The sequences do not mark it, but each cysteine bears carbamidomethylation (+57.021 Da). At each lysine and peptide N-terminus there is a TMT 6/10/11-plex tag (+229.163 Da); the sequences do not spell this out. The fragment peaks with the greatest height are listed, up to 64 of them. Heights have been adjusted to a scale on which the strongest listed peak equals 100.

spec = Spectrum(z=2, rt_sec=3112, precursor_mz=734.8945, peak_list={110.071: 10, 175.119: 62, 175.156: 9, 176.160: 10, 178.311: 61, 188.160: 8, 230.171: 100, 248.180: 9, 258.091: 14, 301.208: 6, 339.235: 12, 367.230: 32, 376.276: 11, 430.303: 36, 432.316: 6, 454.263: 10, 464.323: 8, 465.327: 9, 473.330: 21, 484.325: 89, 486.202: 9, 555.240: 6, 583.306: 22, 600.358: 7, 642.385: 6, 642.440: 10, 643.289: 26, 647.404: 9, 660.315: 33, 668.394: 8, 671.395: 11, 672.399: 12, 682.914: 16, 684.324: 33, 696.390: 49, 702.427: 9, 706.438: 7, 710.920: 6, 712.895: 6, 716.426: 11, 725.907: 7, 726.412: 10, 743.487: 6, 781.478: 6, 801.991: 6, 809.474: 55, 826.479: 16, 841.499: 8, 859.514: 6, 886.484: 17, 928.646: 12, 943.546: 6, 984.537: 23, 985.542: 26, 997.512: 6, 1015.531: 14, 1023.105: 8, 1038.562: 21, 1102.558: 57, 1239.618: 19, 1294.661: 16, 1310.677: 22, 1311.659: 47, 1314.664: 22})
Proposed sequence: HSEIIPCLDR
Estimated confidence: 0.60
Close rivals: HSELIPCLDR - 0.40
Mass alone cannot separate the I and L versions.
Neutral mass: 1467.774 Da
Marked peaks (best match): 175.119 (y1+); 660.315 (y5+); 886.484 (y7+); 1015.531 (y8+); 1102.558 (y9+); 367.230 (b1+); 454.263 (b2+); 583.306 (b3+); 696.390 (b4+); 809.474 (b5+); 1294.661 (b9+); 643.289 (y5-NH3+); 997.512 (y8-H2O+); 339.235 (a1+); 668.394 (a4+); 781.478 (a5+); 486.202 (internal-PCLD); 110.071 (H immonium); 230.171 (intact tag)

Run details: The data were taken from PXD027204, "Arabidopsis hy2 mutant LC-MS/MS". The origin of the sample is Arabidopsis thaliana. Recorded for this sample: strain: Col-4; material: seedlings; genotype: wild type; medium: half-strength Murashige and Skoog, 1% sucrose, agar; fraction: 5. Digestion enzyme: trypsin. Mass spectrometer Orbitrap Fusion Lumos, fragmentation HCD.